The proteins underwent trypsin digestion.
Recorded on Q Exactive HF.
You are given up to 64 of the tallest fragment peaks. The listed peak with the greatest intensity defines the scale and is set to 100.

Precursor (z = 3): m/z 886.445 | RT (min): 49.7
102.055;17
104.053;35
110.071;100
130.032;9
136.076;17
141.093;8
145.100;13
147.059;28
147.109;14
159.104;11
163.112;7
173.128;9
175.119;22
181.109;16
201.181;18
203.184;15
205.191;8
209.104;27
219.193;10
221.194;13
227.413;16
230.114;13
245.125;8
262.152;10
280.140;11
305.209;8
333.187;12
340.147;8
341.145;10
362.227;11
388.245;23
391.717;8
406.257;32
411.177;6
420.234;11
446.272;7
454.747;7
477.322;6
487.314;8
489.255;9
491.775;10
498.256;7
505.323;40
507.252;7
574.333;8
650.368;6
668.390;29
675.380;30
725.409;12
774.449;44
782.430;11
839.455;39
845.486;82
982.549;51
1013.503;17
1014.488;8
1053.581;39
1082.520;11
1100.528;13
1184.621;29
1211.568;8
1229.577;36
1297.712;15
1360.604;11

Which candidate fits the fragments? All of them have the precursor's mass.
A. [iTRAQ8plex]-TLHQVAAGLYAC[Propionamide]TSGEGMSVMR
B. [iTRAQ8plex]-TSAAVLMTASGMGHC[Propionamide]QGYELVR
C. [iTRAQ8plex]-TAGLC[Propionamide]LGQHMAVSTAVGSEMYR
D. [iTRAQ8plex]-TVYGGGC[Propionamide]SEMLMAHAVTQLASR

Option D, [iTRAQ8plex]-TVYGGGC[Propionamide]SEMLMAHAVTQLASR.

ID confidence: 0.90
Peak assignments:
* 110.071 = imm H
* 845.486 = y8
* 982.549 = y9
* 774.449 = y7
* 505.323 = b2
* 1053.581 = y10
* 839.455 = b6
* 1229.577 = b9
* 104.053 = imm M
* 406.257 = b1
* 675.380 = y6
* 1184.621 = y11
* 668.390 = b3
* 209.104 = internal AH
* 175.119 = y1
* 1013.503 = b7
* 102.055 = imm E
* 136.076 = imm Y
* 181.109 = internal AH-CO
* 1297.712 = y12
* 1100.528 = b8
* 230.114 = internal TQ
* 725.409 = b4
* 333.187 = y3
* 280.140 = internal AHA
* 1360.604 = b10
* 1082.520 = b8-H2O
* 782.430 = b5
* 491.775 = y9++
* 262.152 = y2
* 245.125 = y2-NH3
* 487.314 = b2-H2O
* 1211.568 = b9-H2O
* 574.333 = y5
* 340.147 = internal MAH
* 446.272 = y4
* 411.177 = internal MAHA